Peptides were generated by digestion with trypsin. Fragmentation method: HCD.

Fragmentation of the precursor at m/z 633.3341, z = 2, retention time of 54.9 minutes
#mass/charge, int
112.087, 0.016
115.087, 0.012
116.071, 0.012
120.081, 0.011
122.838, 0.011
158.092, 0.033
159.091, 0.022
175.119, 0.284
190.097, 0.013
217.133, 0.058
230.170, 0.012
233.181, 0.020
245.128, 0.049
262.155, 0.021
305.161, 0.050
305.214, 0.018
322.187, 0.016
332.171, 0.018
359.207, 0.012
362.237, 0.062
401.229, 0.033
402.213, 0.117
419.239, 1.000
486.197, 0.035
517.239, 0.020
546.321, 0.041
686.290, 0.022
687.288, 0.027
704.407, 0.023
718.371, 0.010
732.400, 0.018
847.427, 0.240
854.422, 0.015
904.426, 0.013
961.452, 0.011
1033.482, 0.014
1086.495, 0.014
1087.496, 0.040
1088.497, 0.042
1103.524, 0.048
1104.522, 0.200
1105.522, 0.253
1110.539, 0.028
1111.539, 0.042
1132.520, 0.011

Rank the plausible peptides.
[+304.2071]-GPSWDPFR [99%]

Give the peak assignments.
m/z 112.087: immonium R-NH3
m/z 120.081: immonium F
m/z 158.092: y1-NH3
m/z 159.091: immonium W
m/z 175.119: y1
m/z 217.133: PF-CO internal
m/z 245.128: PF internal
m/z 305.161: y2-NH3
m/z 305.214: cleaved tag
m/z 322.187: y2
m/z 362.237: b1
m/z 401.229: y3-H2O
m/z 402.213: y3-NH3
m/z 419.239: y3
m/z 486.197: PSWD internal
m/z 517.239: y4-NH3
m/z 546.321: b3
m/z 704.407: a4
m/z 732.400: b4
m/z 847.427: b5
m/z 904.426: y7

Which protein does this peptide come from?
Heat shock protein beta-1 (HSPB1, P04792), residues 13 to 20.